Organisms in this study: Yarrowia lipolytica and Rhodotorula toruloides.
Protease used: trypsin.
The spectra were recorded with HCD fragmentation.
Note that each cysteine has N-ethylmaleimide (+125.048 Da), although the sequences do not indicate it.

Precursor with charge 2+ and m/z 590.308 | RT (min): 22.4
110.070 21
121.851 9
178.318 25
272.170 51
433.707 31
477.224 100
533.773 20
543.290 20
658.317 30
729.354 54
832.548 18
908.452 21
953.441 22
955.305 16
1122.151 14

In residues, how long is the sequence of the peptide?
Number of residues: 11.

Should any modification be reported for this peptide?
No, none.

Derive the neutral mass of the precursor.
Neutral mass: 1178.601 Da; formula: (m/z − 1.00728) × 2.

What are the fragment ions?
{"y(2)": 272.170, "y(5)": 543.290, "y(6)": 658.317, "y(7)": 729.354, "y(8)(2+)": 433.707, "y(9)": 953.441, "y(9)(2+)": 477.224, "y(10)(2+)": 533.773, "b(9)": 908.452, "Imm-H": 110.070}

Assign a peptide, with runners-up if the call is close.
LLSHADAAEPR (0.99)

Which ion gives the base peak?
The peak at m/z 477.224 belongs to y(9)(2+), i.e. the last 9 residues (SHADAAEPR), charge 2+.

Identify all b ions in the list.
b9.

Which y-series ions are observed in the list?
y2, y5, y6, y7, y8, y9 and y10.